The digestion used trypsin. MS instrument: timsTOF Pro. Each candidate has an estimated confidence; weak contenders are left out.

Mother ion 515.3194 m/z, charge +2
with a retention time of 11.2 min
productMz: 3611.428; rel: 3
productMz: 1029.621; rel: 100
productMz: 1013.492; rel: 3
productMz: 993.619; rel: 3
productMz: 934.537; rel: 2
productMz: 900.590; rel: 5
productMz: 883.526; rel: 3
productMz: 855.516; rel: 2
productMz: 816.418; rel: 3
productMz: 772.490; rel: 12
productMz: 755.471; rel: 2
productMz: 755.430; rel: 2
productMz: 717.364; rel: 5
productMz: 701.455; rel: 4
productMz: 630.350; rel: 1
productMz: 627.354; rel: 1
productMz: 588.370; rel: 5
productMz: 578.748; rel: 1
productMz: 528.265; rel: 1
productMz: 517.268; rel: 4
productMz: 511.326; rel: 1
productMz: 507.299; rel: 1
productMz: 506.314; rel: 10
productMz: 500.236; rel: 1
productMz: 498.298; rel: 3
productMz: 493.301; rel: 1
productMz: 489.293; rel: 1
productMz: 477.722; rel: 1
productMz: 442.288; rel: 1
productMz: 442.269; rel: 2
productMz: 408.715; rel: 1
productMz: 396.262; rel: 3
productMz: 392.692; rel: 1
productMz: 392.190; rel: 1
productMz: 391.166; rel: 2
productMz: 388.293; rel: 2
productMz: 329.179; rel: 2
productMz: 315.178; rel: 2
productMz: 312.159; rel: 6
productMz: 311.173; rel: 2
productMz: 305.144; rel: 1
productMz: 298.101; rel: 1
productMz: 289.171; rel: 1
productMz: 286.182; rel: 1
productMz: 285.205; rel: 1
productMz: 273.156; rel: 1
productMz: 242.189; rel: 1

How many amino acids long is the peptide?
Number of residues: 9.

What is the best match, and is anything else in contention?
#1 EKALAELKK	99%

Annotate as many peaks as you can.
| m/z | ion |
|---|---|
| 311.173 | b3-H2O |
| 312.159 | b3-NH3 |
| 329.179 | b3 |
| 388.293 | y3 |
| 442.269 | b4 |
| 442.288 | y8-NH3^2 |
| 506.314 | precursor-H2O^2 |
| 588.370 | y5 |
| 701.455 | y6 |
| 755.430 | b7 |
| 755.471 | y7-NH3 |
| 772.490 | y7 |
| 883.526 | b8 |
| 900.590 | y8 |

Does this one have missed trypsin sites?
Cleavage did not occur after K2 and K8; the total is 2.